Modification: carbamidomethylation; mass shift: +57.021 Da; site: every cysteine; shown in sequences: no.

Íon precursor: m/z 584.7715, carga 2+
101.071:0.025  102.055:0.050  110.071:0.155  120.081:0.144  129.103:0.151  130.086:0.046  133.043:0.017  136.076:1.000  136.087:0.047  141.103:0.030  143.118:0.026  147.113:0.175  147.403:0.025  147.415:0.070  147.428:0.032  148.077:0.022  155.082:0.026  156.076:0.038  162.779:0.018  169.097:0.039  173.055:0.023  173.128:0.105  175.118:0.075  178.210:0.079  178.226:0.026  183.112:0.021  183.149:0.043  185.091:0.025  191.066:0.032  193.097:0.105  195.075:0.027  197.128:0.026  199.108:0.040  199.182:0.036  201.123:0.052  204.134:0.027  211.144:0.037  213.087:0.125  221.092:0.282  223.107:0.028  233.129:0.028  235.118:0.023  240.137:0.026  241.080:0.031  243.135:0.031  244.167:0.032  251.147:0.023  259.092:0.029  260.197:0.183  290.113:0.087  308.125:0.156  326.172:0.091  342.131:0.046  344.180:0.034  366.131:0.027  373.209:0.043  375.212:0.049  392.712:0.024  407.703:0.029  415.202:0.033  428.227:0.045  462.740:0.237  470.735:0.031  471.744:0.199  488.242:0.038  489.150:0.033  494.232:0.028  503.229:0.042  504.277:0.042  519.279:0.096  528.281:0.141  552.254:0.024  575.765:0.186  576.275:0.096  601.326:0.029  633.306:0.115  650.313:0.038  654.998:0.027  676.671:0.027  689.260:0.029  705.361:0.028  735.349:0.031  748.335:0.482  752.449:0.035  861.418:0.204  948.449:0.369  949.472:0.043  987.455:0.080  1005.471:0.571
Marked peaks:
147.113	y1
260.197	y2
633.306	y5
748.335	y6
861.418	y7
948.449	y8
1005.471	y9
221.092	b2
308.125	b3
129.103	y1-H2O
130.086	y1-NH3
987.455	y9-H2O
494.232	y9-H2O²⁺
290.113	b3-H2O
193.097	a2
575.765	prec-H2O²⁺
173.128	int. SL-CO
183.112	int. SL-H2O
201.123	int. SL
241.080	int. EE-H2O
259.092	int. EE
489.150	int. DEED
102.055	immonium E
136.076	immonium Y
576.275	prec-H2O²⁺ isotope
Hits:
  YGSLDEEDLK (firm)
Calculated mass: 1167.5295 Da; Backbone bonds with an ion: 7 of 9; Order not shown by the fragments: E6-D8

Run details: Recorded for this sample: run type: standard; material: synthetic tryptic peptide pool. Instrument: Orbitrap Fusion ETD (fragmentation by HCD). The peptides are synthetic standards.